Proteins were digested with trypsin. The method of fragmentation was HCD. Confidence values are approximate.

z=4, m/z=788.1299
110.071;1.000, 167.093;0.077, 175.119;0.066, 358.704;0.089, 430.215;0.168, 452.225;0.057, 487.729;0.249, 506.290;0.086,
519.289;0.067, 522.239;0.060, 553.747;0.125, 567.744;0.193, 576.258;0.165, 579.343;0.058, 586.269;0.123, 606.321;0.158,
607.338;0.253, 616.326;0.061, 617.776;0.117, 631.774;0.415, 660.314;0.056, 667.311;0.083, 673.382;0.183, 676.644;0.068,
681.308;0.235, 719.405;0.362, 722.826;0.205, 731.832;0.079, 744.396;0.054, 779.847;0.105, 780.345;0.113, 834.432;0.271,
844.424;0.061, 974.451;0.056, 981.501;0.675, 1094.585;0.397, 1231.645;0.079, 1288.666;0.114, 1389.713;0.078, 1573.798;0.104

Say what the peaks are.
110.071 Imm-H, 175.119 y1, 430.215 b5++, 487.729 b6++, 506.290 b2, 519.289 y5, 567.744 b7++, 579.343 a3, 606.321 y6, 607.338 b3, 616.326 y11++, 631.774 b8++, 681.308 b9++, 719.405 y7, 722.826 b10-H2O++, 731.832 b10++, 744.396 b4, 779.847 b11-H2O++, 780.345 b11-NH3++, 834.432 y8, 844.424 y16++, 974.451 b6, 981.501 y9, 1094.585 y10, 1231.645 y11, 1288.666 y12, 1389.713 y13, 1573.798 y15

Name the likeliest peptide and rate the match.
[TMTpro]-SNTHDDC[Carbamidomethyl]QVTNPSTGHLFDLSSLSGR
Match confidence: 99%